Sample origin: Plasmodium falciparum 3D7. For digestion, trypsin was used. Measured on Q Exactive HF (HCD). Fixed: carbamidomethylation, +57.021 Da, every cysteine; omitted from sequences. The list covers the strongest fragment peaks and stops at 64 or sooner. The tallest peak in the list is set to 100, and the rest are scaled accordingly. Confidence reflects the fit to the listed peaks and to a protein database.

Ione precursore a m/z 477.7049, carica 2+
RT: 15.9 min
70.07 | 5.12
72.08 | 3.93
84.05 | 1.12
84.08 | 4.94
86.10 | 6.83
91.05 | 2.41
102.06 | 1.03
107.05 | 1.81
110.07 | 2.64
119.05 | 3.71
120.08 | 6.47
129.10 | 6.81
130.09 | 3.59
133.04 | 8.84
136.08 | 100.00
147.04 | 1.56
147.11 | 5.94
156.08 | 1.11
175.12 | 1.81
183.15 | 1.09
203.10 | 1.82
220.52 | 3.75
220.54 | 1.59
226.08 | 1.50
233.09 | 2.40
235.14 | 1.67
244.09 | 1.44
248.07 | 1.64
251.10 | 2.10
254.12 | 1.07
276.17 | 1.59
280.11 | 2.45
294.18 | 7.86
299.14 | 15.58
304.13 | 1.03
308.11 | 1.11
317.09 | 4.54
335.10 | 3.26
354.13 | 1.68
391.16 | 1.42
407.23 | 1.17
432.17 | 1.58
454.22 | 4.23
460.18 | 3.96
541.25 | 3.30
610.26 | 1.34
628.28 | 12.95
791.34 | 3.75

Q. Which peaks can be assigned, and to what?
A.
147.11 → y1 +K
294.18 → y2 +F
454.22 → y3 +C
541.25 → y4 +S
628.28 → y5 +S
791.34 → y6 +Y
129.10 → y1-H2O
130.09 → y1-NH3
276.17 → y2-H2O
610.26 → y5-H2O
299.14 → a2
233.09 → int. YS-H2O
248.07 → int. SC
251.10 → int. YS
280.11 → int. CF-CO
308.11 → int. CF
317.09 → int. SSC-H2O
335.10 → int. SSC
84.08 → imm(K-NH3)
120.08 → imm(F)
133.04 → imm(C(cam))
136.08 → imm(Y)

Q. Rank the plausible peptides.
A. YYSSCFK [0.99]

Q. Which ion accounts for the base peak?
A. m/z 136.08 = imm(Y); the immonium ion of tyrosine.

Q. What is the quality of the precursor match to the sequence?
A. The error is -0.1 ppm, given a calculated m/z of 477.7049.

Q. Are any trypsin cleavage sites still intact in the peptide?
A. No missed cleavages.